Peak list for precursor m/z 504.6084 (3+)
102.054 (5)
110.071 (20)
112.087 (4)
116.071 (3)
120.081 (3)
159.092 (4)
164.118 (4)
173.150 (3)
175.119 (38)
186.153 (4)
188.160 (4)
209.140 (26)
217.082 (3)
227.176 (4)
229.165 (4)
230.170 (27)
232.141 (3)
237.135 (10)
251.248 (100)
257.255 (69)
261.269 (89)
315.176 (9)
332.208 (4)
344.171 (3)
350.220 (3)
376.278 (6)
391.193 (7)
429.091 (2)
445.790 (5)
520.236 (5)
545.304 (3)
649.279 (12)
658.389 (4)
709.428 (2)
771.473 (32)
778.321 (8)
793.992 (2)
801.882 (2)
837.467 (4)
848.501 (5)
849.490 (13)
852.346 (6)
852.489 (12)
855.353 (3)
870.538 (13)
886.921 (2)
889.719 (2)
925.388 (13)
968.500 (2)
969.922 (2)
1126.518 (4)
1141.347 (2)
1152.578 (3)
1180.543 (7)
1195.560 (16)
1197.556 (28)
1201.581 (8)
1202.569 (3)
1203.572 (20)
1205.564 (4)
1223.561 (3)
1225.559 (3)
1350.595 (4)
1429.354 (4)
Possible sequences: {"[TMT6plex]-K[TMT6plex]FEEESER": "90%"}
Monoisotopic mass: 1510.8033 Da
Explained intensity: 17%
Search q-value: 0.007
Observed mass: 1510.803 Da
Peak annotations:
175.12: y1
391.19: y3
520.24: y4
649.28: y5
778.32: y6
925.39: y7
102.05: E immonium
112.09: R-17 immonium
120.08: F immonium
230.17: intact tag

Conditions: Sample species: Mytilus galloprovincialis. Experimental condition: run type: fraction series; material: gills; mixed conditions: control, solvent control (acetone) and TDCPP 10 µg/L at 7 and 28 days; extract: high pH reversed-phase peptide fraction; fraction: fraction 3. Digestion was done with trypsin. For these measurements the instrument was LTQ Orbitrap Elite.